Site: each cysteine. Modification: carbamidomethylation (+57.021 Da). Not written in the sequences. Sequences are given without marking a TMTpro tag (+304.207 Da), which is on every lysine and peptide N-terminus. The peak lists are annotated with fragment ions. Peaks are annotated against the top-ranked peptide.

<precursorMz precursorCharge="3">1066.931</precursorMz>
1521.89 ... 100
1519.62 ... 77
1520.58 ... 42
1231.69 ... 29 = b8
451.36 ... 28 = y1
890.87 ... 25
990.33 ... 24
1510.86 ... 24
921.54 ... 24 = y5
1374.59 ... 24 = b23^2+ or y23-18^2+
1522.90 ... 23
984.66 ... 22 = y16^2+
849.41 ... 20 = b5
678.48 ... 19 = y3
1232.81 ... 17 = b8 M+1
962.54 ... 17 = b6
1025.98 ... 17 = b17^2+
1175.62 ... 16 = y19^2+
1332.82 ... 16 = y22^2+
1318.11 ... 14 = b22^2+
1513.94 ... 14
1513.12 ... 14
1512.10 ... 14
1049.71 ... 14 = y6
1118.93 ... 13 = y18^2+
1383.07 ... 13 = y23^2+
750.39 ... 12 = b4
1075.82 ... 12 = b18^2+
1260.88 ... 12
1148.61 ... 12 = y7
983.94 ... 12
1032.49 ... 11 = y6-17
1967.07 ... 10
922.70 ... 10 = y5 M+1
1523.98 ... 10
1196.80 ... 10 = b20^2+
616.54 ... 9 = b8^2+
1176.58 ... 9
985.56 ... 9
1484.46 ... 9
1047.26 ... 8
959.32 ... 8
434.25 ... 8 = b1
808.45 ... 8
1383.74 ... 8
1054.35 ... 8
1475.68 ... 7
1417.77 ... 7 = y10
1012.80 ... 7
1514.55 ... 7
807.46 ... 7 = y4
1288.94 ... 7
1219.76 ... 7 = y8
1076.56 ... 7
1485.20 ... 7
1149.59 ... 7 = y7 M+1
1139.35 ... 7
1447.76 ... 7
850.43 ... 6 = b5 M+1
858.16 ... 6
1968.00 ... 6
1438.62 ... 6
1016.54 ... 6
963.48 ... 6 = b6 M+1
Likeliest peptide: ETSQVILRPGPSPN[+0.9840]PTAVQNENLK
Probability correct: 0.35
Next best: ETSQVILRPGPSPNPTAVQNENLK at M+1 (0.35)
Either deamidation, or the instrument picked a heavier isotope.
Neutral mass: 3197.771 Da

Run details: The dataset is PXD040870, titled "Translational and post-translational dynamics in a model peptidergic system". Sample from Rattus norvegicus. Proteome and phosphoproteome of rat supraoptic nucleus (neuronal cell bodies) and neurointermediate lobe (axonal terminals) were compared between control rats and rats water-deprived for 48 hours. Samples were TMTpro 16-plex labelled, pooled and fractionated by high pH reversed-phase chromatography before LC-MS/MS. Conditions of this sample: strain: Sprague Dawley; material: supraoptic nucleus (neuronal cell bodies); group: treatments mixed within TMT plex: control and 48 h water deprivation; fraction: 12. The protease used was trypsin. MS instrument: Orbitrap Fusion Lumos | fragmentation: CID. Expect fragment mass errors of up to 0.5 m/z.